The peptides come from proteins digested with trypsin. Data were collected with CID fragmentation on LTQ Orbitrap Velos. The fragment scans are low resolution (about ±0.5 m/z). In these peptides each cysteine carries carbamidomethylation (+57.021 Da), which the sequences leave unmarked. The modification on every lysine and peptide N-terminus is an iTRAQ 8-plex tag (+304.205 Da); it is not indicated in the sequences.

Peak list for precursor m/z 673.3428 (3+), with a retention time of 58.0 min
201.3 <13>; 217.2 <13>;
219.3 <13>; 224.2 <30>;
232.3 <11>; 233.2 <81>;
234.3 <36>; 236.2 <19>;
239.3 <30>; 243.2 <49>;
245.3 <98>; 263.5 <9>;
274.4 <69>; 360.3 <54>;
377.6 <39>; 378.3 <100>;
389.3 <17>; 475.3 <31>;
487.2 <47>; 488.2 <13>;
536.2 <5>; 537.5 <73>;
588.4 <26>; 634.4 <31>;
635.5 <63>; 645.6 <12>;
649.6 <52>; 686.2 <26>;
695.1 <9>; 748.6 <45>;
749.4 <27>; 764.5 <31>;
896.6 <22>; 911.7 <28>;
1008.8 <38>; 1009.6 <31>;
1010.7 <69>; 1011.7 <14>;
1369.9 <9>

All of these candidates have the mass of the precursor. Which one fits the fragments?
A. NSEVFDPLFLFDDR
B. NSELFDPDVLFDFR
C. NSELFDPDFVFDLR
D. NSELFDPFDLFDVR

D, NSELFDPFDLFDVR.

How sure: 0.99
What each peak is: 274.4 y2 | 389.3 y3 | 649.6 y5 | 764.5 y6 | 911.7 y7 | 1008.8 y8 | 635.5 b3 | 748.6 b4 | 1010.7 b6 | 1369.9 b9 | 1011.7 b6 iso1